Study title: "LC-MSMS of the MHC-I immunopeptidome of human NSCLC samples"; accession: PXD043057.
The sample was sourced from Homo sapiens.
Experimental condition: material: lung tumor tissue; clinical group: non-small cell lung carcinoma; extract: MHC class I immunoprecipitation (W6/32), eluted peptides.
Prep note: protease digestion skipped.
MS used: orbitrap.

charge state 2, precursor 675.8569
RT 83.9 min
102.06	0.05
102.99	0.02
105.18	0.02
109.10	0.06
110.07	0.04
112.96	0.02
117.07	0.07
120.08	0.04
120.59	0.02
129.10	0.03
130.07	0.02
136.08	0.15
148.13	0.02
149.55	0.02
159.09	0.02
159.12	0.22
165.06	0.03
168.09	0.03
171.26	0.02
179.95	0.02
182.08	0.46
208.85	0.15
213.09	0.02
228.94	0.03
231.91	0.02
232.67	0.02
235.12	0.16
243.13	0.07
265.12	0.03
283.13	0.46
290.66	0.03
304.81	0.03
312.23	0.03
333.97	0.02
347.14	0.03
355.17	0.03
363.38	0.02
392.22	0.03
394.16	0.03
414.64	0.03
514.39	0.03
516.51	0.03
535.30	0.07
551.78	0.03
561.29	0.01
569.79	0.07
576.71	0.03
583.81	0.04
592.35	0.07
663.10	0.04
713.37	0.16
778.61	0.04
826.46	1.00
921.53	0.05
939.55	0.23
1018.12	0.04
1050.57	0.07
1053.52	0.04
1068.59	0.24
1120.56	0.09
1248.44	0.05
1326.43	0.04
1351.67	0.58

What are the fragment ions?
y(1) +Y = 182.08, y(2) +T = 283.13, b(2) +HP = 235.12, b(6) = 713.37, b(7) +L = 826.46, b(8) +L = 939.55, b(9) +E = 1068.59, y(2)-18 = 265.12, y(3)-18 = 394.16, b(8)-18 = 921.53, b(9)-18 = 1050.57, int. EL = 243.13, immonium E = 102.06, immonium H = 110.07, immonium Y = 136.08

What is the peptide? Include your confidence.
HPHIVELLETY
Probability: 0.99

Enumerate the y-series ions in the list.
y1 and y2.

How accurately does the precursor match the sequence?
Calculated m/z: 675.8563; error: +1.0 ppm.